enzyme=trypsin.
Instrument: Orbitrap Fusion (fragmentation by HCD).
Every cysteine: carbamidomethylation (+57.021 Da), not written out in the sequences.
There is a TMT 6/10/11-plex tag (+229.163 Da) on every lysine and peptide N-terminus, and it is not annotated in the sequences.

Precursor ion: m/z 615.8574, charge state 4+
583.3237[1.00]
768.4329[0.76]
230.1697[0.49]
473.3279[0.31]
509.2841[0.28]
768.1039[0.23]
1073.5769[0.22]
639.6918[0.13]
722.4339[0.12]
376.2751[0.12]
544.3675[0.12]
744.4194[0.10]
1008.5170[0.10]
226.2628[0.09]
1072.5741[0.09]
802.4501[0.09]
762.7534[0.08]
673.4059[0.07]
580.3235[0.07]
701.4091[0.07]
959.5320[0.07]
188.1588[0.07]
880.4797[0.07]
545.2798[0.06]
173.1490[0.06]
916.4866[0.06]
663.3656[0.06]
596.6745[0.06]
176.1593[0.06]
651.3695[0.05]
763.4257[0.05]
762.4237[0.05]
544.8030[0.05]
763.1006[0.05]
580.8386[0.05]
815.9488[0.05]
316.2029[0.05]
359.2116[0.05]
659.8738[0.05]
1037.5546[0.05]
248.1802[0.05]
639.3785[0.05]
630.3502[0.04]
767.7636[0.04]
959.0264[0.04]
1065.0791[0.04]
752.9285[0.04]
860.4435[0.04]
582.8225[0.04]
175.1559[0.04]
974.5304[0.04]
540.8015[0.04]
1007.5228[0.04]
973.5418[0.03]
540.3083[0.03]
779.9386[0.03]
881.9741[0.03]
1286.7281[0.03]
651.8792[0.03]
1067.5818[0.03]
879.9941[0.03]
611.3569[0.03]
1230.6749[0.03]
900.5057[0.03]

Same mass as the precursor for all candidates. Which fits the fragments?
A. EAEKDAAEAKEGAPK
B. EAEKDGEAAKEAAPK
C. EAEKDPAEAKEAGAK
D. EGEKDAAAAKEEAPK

Answer: D

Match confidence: 99%
Peak annotations: {"230.1697": "intact tag", "359.2116": "b1", "376.2751": "y1", "473.3279": "y2", "509.2841": "b5^2", "544.3675": "y3", "544.8030": "b6^2", "545.2798": "b3", "580.3235": "b7^2", "596.6745": "b11^3", "611.3569": "precursor-H2O^4", "639.3785": "y12^3", "639.6918": "b12^3", "651.3695": "b9^2", "663.3656": "b13^3", "673.4059": "y4", "701.4091": "y14^3", "722.4339": "y10^2", "779.9386": "y11^2", "802.4501": "y5", "959.0264": "b12^2", "959.5320": "b12^2 iso1", "1230.6749": "b8"}